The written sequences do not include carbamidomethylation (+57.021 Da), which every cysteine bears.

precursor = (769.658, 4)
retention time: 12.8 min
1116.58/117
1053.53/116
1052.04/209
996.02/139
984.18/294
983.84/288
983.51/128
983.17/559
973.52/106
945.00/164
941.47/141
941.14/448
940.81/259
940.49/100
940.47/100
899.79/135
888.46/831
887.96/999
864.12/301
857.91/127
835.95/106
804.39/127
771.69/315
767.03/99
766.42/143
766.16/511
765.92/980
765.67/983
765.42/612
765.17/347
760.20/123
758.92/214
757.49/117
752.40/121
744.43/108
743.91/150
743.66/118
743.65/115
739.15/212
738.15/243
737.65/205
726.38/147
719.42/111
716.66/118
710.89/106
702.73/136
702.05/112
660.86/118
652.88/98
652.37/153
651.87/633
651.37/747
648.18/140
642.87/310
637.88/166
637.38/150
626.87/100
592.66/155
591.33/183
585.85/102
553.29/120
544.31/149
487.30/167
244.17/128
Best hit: KKTETQEKNTLPTKETIEQEKRSEIS
Estimated confidence: very high
Other candidates: nothing close
Mods: none
Backbone bonds with an ion: 9 of 25
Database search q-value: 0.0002
Protein: Thymosin beta-10 (TMSB10, P63313)
Position in protein: 19-44
Species: Homo sapiens
Neutral mass: 3074.603 Da
Order taken from the database: T3-E4, T5-E7, N9-L11, P12-I17, E18-E20, R22-S26
Interpreted peaks: 244.17 [b4++] | 487.30 [b4+] | 553.29 [y9++] | 591.33 [y5+] | 651.37 [b11++] | 719.42 [y6+] | 765.42 [parent-H2O++++] | 864.12 [y22+++] | 887.96 [y15++] | 940.81 [y24+++] | 973.52 [b8+] | 983.17 [y25+++] | 1052.04 [y18++] | 1116.58 [y19++]

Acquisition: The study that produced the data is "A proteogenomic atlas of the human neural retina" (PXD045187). Sample from Homo sapiens. The sample: material: neural retina; clinical group: healthy (no visual impairment). The protein sample was treated with chymotrypsin for digestion. Spectrometer: timsTOF Pro 2. The fragment scans are low resolution (about ±0.5 m/z).